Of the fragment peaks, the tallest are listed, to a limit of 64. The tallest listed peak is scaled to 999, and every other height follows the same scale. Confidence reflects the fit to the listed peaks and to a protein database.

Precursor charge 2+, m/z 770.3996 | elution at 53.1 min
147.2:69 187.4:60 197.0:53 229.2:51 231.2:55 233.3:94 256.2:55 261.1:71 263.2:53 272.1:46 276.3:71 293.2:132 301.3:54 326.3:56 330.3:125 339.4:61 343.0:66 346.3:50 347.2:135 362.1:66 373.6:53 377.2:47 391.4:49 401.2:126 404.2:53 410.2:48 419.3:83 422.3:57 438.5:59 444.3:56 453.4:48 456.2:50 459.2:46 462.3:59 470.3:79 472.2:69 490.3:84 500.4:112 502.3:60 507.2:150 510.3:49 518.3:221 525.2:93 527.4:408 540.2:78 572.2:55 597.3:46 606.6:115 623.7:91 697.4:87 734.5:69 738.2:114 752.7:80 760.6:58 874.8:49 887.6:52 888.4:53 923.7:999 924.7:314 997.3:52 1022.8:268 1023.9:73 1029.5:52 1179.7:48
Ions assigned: 147.2 y1+, 301.3 y3+, 527.4 y5+, 697.4 y7+, 923.7 y9+, 1022.8 y10+, 419.3 b4+, 518.3 b5+, 510.3 y5-NH3+, 272.1 b3-H2O+, 401.2 b4-H2O+, 500.4 b5-H2O+, 391.4 a4+, 490.3 a5+, 924.7 y9+ isotope, 1023.9 y10+ isotope
Candidate peptides:
* STTEVVPEAVPEGPK, 99%
PTMs: none
Monoisotopic mass: 1538.7828 Da
Precursor error: +1.2 ppm
Share of listed intensity explained: 48%
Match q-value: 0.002
Species: Deinococcus radiodurans
Precursor neutral mass: 1538.785 Da
Order not shown by the fragments: S1-E4, P7-E8, A9-V10, P11-E12, G13-P14

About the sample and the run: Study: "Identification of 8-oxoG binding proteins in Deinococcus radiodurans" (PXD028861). Material from Deinococcus radiodurans R1 = ATCC 13939 = DSM 20539 was analysed. Recorded for this sample: strain: R1 (ATCC 13939); material: whole-cell lysate; genotype: wild type; treatment: 8-oxoG-modified RNA bait; medium: TGY; time: harvested at OD600 0.8; extract: RNA affinity pull-down eluate. Enzymatic digestion was performed using trypsin. The fragmentation method was HCD. MS2 resolution: low (0.5 m/z tolerance).